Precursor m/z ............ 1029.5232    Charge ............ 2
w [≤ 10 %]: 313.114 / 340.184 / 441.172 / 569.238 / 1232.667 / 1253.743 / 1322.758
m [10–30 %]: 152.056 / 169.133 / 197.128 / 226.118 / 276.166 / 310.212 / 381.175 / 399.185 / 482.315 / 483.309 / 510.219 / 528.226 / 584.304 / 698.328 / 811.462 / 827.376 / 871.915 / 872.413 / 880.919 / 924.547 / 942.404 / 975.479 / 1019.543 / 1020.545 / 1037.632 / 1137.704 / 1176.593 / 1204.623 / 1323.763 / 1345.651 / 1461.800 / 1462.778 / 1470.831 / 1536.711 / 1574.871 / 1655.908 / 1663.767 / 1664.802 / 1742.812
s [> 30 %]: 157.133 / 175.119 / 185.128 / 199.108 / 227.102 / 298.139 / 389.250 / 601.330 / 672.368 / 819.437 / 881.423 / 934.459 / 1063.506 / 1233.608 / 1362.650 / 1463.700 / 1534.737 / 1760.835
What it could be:
- ALLPEATEGLEDFAPDLTR | 99%
PTMs: none | Chemical formula: C91H144N22O32 | Intensity explained: 71% | Bond coverage: 16 of 18 | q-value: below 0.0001 | Protein: Hydrolase, alpha/beta fold family (SPO1258, Q5LU02) | Residues: 248-266
Ions assigned:
a2+ 157.133
y1+ 175.119
b2+ 185.128
internal PE-CO 199.108
internal PE 227.102
y2+ 276.166
internal PEA 298.139
internal LPE 340.184
y3+ 389.250
internal PEAT 399.185
internal PEATE 528.226
y5-NH3+ 584.304
y5+ 601.330
y6+ 672.368
y7+ 819.437
y16-H2O++ 871.915
y16-NH3++ 872.413
y16++ 880.919
y16++ isotope 881.423
y8+ 934.459
y9+ 1063.506
y10+ 1176.593
y11+ 1233.608
y12+ 1362.650
y13+ 1463.700
y14+ 1534.737
y15+ 1663.767
y16-H2O+ 1742.812
y16+ 1760.835

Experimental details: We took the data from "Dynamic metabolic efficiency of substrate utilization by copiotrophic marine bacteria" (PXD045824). The study covers Alteromonas macleodii and Ruegeria pomeroyi DSS-3. Experimental condition: strain: DSS-3; material: cells; medium: glucose + acetate. The digesting enzyme was trypsin. Measured on Orbitrap Fusion.